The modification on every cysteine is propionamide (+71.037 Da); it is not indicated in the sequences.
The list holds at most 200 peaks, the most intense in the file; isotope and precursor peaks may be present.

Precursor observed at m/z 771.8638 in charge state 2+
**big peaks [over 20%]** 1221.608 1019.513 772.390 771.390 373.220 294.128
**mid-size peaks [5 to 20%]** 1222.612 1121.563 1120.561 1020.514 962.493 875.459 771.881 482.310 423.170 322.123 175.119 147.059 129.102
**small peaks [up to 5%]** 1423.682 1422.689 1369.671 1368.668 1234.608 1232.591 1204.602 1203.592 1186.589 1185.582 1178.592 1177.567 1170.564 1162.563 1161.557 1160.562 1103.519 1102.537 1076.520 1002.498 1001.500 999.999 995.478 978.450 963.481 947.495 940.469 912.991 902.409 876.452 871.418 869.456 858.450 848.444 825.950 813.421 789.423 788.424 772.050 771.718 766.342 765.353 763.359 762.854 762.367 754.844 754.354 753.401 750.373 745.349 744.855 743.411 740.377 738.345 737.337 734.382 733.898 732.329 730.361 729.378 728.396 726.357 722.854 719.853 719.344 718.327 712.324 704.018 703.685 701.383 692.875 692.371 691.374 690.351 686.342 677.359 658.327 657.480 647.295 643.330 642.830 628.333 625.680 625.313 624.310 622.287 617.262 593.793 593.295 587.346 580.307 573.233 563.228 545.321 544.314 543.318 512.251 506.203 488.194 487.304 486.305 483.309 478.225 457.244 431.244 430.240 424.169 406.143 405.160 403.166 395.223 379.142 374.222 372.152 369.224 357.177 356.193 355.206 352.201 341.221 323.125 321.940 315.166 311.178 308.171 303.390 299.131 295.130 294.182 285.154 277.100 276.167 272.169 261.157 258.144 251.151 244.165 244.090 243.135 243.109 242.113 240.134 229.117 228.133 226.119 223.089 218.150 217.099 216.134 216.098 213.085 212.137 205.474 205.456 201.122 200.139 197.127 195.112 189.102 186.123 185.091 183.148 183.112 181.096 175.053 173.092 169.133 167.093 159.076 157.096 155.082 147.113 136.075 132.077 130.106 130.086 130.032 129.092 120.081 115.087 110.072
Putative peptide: CFTTGSSSNTIPTR
Match probability: 99%
Precursor mass error: -0.9 ppm
Matched intensity: 39%
Bond coverage: 12 of 13
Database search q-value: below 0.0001
Taxon: Homo sapiens
Residues whose order the peaks leave open: S8-N9
Labelled peaks: imm F 120.081, a1 147.059, TG internal 159.076, y1 175.119, NT internal 216.098, y2 276.167, a2 294.128, a2 M+1 295.130, b2 322.123, b2 M+1 323.125, y3-H2O 355.206, y3-NH3 356.193, y3 373.220, y3 M+1 374.222, b3-H2O 405.160, b3 423.170, b3 M+1 424.169, y4 486.305, y4 M+1 487.304, b4-H2O 506.203, b5-H2O 563.228, y5 587.346, prec-H2O 2+ 762.854, prec-NH3 2+ 763.359, y7 788.424, y7 M+1 789.423, y8 875.459, y9 962.493, y10-H2O 1001.500, y10-H2O M+1 1002.498, y10 1019.513, y10 M+1 1020.514, y11 1120.561, y11 M+1 1121.563, y12-H2O 1203.592, y12-H2O M+1 1204.602, y12 1221.608, y12 M+1 1222.612, y13 1368.668, y13 M+1 1369.671

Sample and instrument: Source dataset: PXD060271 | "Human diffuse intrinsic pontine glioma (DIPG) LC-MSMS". Organism of origin: Homo sapiens. Protease: trypsin. Fragmentation was carried out by HCD, with Q Exactive HF as the instrument.